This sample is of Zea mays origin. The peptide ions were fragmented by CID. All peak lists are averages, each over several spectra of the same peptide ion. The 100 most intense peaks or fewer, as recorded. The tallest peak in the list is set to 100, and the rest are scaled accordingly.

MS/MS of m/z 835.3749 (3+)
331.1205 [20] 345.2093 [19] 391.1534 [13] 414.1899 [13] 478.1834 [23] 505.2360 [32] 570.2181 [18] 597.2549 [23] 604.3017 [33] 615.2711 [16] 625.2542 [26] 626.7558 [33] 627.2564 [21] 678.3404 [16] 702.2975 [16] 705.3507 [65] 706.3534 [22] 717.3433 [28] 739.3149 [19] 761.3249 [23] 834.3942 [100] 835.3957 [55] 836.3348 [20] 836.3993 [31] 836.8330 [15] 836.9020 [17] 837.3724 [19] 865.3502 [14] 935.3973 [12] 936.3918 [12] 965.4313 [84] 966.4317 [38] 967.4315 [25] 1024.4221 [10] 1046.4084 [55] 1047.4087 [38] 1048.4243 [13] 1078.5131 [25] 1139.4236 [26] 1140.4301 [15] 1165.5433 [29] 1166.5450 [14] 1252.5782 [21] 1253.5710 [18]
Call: AVNEGGSSYC[+57.0215]NLSSLMETVC[+57.0215]TPK
Probability correct: 0.99
Mods: carbamidomethylation on C10 and carbamidomethylation on C20
Formula: C102H166N28O39S3
Calculated monoisotopic mass: 2503.1029 Da
Order not fixed by the main ion series: A1-E4, G5-S7, C10-N11, M16-E17, T21-K23
Ions assigned: y3 +TPK 345.2093, y4 +C[+57.0215] 505.2360, y5 +V 604.3017, y6 +T 705.3507, y8 +ME 965.4313, y9 +L 1078.5131, y10 +S 1165.5433, y11 +S 1252.5782, b4 414.1899, b7 +GGS 615.2711, b8 +S 702.2975, b9 +Y 865.3502, b11 +C[+57.0215]N 1139.4236, b7-H2O 597.2549, a9 837.3724, internal-EGGS 331.1205, y6 isotope 706.3534, y8 isotope 966.4317, y8 2nd isotope 967.4315, b11 isotope 1140.4301, y10 isotope 1166.5450, y11 isotope 1253.5710